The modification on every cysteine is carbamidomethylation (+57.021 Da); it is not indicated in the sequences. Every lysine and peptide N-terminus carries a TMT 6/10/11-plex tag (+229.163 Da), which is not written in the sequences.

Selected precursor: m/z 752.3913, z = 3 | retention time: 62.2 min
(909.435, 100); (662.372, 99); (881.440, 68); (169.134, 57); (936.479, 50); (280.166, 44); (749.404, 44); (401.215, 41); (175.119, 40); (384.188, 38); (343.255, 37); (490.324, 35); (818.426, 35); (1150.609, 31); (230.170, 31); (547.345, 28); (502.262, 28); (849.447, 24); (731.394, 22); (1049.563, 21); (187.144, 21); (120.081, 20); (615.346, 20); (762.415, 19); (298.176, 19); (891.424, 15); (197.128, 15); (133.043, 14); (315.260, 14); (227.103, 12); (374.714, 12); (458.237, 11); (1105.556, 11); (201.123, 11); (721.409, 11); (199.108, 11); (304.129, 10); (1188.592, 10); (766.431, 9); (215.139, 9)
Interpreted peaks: y1 at 175.119, y3 at 401.215, y4 at 502.262, y5 at 615.346, y6 at 762.415, y7 at 849.447, y8 at 936.479, y9 at 1049.563, y10 at 1150.609, b1 at 343.255, b2 at 490.324, b3 at 547.345, b4 at 662.372, b5 at 749.404, b6 at 909.435, b8 at 1105.556, y3-17 at 384.188, b5-18 at 731.394, b6-18 at 891.424, b9-18 at 1188.592, a1 at 315.260, a5 at 721.409, a6 at 881.440, internal PV-28 at 169.134, internal TL-28 at 187.144, internal PV at 197.128, internal TP at 199.108, internal VT at 201.123, internal TL at 215.139, internal PE at 227.103, internal PVT-18 at 280.166, internal PVT at 298.176, imm F at 120.081, imm C(cam) at 133.043, tag ion at 230.170
Top candidate: LFGDSCPVTLSSFLTPER (99%)
Mods: only the fixed ones
Monoisotopic mass: 2254.1507 Da
Precursor error: +0.6 ppm
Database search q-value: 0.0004
Protein: Alpha-mannosidase 2C1 (Man2c1, P21139)
Protein positions: 35-52
Organism: Rattus norvegicus

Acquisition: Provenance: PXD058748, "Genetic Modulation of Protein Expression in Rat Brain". The sample originates from Rattus norvegicus. The sample: material: whole brain. Protease used: trypsin. Spectra were recorded on Orbitrap Fusion using HCD fragmentation.